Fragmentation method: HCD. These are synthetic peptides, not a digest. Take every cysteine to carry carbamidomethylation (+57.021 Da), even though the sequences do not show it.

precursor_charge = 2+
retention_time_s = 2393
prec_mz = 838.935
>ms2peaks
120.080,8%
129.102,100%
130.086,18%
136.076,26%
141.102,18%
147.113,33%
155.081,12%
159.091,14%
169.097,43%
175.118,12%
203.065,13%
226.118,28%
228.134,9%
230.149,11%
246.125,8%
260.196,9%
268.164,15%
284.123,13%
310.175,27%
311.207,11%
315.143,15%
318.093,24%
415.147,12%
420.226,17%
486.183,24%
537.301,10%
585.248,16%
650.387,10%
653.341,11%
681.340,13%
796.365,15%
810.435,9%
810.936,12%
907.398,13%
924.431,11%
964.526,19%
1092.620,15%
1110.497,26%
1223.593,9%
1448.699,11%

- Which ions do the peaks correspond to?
  147.113 [y1 +K], 310.175 [y2 +Y], 537.301 [y4 +NL], 650.387 [y5 +L], 964.526 [y7 +WQ], 1092.620 [y8 +K], 203.065 [b2 +SD], 318.093 [b3 +D], 415.147 [b4 +P], 486.183 [b5 +A], 585.248 [b6 +V], 129.102 [y1-H2O], 130.086 [y1-NH3], 268.164 [PAV internal], 284.123 [DPA internal], 136.076 [imm Y], 159.091 [imm W]

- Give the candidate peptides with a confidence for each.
  SDDPAVKWQLNLYK
Certainty: firm
Alternative assignments: none